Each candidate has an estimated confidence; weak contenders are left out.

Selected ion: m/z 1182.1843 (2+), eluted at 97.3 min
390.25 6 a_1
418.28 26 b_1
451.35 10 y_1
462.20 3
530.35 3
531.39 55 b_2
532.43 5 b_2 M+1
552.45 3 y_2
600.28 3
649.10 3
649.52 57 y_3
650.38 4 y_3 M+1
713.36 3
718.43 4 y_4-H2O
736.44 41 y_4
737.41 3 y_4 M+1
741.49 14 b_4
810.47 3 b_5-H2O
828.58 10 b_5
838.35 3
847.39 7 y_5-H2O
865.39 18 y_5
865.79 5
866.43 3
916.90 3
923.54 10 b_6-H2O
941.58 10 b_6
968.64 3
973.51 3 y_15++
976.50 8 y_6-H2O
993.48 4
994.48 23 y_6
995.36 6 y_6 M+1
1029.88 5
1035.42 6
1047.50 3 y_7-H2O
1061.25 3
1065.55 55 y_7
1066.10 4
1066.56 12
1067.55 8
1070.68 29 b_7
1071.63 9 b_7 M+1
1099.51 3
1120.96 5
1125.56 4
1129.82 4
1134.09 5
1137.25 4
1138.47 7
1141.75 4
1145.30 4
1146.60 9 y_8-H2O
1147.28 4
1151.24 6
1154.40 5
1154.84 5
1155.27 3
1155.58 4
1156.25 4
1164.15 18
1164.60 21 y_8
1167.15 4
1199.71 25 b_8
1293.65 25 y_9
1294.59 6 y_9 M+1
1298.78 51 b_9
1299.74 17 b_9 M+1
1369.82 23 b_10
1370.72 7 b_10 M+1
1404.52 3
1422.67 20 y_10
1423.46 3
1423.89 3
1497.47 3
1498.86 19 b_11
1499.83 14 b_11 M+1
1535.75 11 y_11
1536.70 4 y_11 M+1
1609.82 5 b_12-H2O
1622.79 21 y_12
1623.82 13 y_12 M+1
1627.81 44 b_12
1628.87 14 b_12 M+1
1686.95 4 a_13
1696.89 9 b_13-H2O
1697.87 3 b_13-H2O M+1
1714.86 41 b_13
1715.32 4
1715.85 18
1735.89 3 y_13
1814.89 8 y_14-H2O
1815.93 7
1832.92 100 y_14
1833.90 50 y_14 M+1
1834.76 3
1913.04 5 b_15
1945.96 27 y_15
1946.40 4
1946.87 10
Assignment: (tmtpro)-LLPLSLEEVAEESPTK(tmtpro)
Chance of being right: 0.99
PTMs: a TMTpro tag on the N-terminus and a TMTpro tag on K16 | Elemental formula: C94[13C]14H181N19[15N]4O34 | Share of listed intensity explained: 82% | Cleavages seen: 15 of 15 | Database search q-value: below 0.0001 | Species: Streptomyces formicae

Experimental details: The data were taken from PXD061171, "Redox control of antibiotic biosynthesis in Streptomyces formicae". Material from Streptomyces formicae was analysed. Recorded for this sample: material: whole-cell biomass; medium: SFM agar; time: 5 days growth. The protein sample was treated with trypsin for digestion. Mass spectrometer: Orbitrap Eclipse. Fragmentation method: CID. MS2 resolution: low (0.5 m/z tolerance).